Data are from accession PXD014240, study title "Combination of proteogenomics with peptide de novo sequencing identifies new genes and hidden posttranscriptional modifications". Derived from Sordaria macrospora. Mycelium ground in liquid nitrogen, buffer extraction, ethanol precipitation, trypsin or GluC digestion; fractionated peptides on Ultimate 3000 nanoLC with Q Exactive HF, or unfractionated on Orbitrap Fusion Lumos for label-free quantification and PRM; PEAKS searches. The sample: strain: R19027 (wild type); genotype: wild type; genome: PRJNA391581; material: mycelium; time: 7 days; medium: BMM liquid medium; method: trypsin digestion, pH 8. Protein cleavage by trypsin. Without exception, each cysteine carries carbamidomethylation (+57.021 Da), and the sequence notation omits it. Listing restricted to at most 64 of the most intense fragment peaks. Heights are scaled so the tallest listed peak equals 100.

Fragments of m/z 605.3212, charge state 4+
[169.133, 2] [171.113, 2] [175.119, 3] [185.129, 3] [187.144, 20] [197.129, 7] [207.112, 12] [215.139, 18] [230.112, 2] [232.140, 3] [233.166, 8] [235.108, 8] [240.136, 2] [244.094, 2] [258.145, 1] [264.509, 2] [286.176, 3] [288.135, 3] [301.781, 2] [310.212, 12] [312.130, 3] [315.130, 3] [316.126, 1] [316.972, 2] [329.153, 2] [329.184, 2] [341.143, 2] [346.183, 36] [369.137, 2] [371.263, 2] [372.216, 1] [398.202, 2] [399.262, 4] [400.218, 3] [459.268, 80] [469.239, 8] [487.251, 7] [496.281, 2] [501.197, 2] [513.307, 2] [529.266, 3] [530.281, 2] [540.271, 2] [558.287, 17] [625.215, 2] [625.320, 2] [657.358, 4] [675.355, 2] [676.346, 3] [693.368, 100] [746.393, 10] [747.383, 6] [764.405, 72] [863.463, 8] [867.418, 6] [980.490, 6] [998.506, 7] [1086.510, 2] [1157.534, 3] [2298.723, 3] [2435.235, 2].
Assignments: y1 at 175.119, y2 at 232.140, y3 at 346.183, y4 at 459.268, y6 at 693.368, y7 at 764.405, b2 at 215.139, b4 at 399.262, b5 at 513.307, b10 at 998.506, y3-NH3 at 329.153, y6-H2O at 675.355, y6-NH3 at 676.346, y7-H2O at 746.393, y7-NH3 at 747.383, b2-H2O at 197.129, b3-H2O at 310.212, b5-NH3 at 496.281, b6-NH3 at 625.320, a2 at 187.144, a4 at 371.263, internal AV at 171.113, internal IA at 185.129, internal SF-CO at 207.112, internal ASA at 230.112, internal SF at 235.108, internal KE-H2O at 240.136, internal NE at 244.094, internal KE at 258.145, internal TIA at 286.176, internal ANE at 315.130, internal KEA at 329.184, internal TIAN at 400.218
Rank 1: LTIANEADAVKEASAAVASFINGR
How sure: 90%
Modifications: none
Theoretical neutral mass: 2417.2551 Da
Share of listed intensity explained: 80%
Backbone bonds with an ion: 10 of 23
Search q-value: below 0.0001
Source protein: Elongation factor 3 (SMACR_03040, A0A8S8ZNZ7)
Position in protein: 20-43
Protein's organism: Sordaria macrospora